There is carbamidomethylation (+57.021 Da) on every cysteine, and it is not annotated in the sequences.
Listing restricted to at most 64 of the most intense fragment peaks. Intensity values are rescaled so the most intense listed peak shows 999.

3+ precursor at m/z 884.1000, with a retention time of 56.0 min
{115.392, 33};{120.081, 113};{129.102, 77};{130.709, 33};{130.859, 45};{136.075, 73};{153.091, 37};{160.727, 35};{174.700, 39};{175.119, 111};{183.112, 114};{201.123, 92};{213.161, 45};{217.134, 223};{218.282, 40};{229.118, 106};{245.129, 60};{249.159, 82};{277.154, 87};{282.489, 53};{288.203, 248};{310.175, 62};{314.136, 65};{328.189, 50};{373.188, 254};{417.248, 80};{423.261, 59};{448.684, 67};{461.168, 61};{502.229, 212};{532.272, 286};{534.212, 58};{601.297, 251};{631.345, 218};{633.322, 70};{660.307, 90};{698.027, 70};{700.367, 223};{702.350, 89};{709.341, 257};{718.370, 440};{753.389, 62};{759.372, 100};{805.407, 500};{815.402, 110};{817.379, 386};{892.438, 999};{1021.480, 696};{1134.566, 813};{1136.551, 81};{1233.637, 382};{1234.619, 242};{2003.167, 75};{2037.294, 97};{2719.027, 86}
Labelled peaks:
- y1+ +R, 175.12
- y2+ +L, 288.20
- y3+ +E, 417.25
- y4+ +D, 532.27
- y5+ +V, 631.35
- y6+ +S, 718.37
- y7+ +S, 805.41
- y8+ +S, 892.44
- y9+ +E, 1021.48
- y10+ +L, 1134.57
- y11+ +V, 1233.64
- b3+ +PSE, 314.14
- b4+ +M(+15.99), 461.17
- b6+ +KL, 702.35
- b7+ +D, 817.38
- b12++, 709.34
- y6-H2O+, 700.37
- internal LD-CO, 201.12
- internal VL, 213.16
- internal PF-CO, 217.13
- internal LD, 229.12
- internal PF, 245.13
- internal EVV-H2O, 310.18
- internal EVV, 328.19
- internal PFQ, 373.19
- internal PFQE, 502.23
- internal PFQEV, 601.30
- immonium F, 120.08
Hits:
1) PSEM(+15.99)KLDPFQEVVLESSSVDELR (prob. 99%)
Mods: oxidation on M4; Error: -2.3 ppm; Matched intensity: 78%; From protein: Ubiquitin carboxyl-terminal hydrolase 47 (USP47, Q96K76); Position in protein: 1234-1256; Observed mass: 2649.278 Da; Order taken from the database: P1-E3, K5-L6, P8-V12

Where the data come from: Sample source (organism): Homo sapiens. For digestion, trypsin was used. Acquired with HCD fragmentation.